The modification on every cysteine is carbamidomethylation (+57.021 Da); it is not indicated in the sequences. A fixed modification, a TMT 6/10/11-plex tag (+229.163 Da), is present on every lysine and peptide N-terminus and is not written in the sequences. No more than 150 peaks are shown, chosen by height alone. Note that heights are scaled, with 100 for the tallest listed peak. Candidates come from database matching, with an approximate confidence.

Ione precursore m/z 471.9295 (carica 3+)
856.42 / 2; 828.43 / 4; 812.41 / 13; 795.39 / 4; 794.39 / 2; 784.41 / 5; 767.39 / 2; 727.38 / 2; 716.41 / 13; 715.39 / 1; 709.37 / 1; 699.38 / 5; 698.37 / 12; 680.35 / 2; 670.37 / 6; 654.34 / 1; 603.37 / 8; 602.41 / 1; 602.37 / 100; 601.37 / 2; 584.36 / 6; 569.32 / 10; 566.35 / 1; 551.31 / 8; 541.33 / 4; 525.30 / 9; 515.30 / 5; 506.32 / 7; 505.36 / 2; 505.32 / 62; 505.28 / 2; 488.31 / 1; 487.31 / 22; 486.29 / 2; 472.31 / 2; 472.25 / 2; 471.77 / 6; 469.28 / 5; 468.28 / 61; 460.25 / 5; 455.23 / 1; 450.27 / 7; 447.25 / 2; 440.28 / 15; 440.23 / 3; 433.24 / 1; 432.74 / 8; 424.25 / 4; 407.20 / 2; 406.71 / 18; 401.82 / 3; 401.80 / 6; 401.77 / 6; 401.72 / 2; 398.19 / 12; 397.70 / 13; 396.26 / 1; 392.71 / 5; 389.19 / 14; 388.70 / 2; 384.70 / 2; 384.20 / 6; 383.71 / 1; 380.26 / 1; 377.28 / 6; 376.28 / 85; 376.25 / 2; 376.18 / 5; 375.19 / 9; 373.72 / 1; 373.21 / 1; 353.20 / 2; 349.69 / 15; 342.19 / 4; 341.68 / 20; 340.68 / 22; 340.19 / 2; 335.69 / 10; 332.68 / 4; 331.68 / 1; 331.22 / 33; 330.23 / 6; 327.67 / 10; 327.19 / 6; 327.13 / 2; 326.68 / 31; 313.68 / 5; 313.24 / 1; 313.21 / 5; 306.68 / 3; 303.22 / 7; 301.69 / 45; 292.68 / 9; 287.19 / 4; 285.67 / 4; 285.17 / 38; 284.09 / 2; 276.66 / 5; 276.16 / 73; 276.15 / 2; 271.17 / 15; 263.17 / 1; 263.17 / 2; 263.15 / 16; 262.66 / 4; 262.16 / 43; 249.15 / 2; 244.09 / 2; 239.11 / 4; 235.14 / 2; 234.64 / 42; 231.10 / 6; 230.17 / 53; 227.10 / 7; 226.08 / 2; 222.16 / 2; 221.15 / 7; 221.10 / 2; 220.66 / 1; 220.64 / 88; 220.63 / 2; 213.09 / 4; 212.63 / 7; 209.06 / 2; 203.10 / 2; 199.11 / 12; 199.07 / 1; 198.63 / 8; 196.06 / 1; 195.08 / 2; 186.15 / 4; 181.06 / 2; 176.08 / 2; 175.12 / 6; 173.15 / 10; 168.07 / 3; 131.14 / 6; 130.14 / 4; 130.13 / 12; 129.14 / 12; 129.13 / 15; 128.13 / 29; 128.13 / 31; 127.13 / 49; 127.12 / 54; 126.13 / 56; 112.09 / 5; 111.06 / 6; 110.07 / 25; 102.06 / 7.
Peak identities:
602.37	y3
376.28	y1
276.16	b3-H2O++
505.32	y2
468.28	b2
126.13	tag reporter
127.12	tag reporter
230.17	cleaved tag
127.13	tag reporter
301.69	y3++
234.64	b2++
285.17	b3++
331.22	b1
128.13	tag reporter
128.13	tag reporter
110.07	imm(H)
487.31	y2-H2O
340.68	b4-H2O++
406.71	b5++
440.28	a2
349.69	b4++
129.13	tag reporter
812.41	b5
397.70	b5-H2O++
716.41	y4
698.37	b4
130.13	tag reporter
398.19	b5-NH3++
129.14	tag reporter
199.11	internal PE-CO
569.32	b3
292.68	y3-H2O++
551.31	b3-H2O
603.37	y3 isotope
450.27	b2-H2O
506.32	y2 isotope
102.06	imm(E)
227.10	internal PE
303.22	a1
231.10	internal TE
584.36	y3-H2O
131.14	tag reporter
377.28	y1 isotope
670.37	a4
469.28	b2 isotope
784.41	a5
276.66	b3-H2O++ isotope
699.38	y4-NH3
541.33	a3
239.11	internal HT
130.14	tag reporter
213.09	internal TE-H2O
285.67	b3++ isotope
795.39	b5-NH3
828.43	y5-NH3
226.08	internal EN-H2O
235.14	b2++ isotope
244.09	internal EN
203.10	internal TE-CO
221.10	internal HT-H2O
794.39	b5-H2O
680.35	b4-H2O
488.31	y2-H2O isotope
455.23	b6++
Shortlist:
1) THTENPEK (confidence 99%)
Elemental formula: C55[13C]8H102N14[15N]2O20 | Precursor mass error: +0.1 ppm | Bonds covered: 7 of 7 | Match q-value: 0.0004 | Species: Rattus norvegicus

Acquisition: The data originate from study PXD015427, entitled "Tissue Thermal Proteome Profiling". organism=Rattus norvegicus. Heated tissue or blood lysates processed with modified SP3, trypsin digestion, TMT10 labelling; shotgun LC-MS/MS on Q Exactive and Orbitrap Fusion Lumos. Enzyme used for proteolysis: trypsin. Fragment ions were generated by HCD.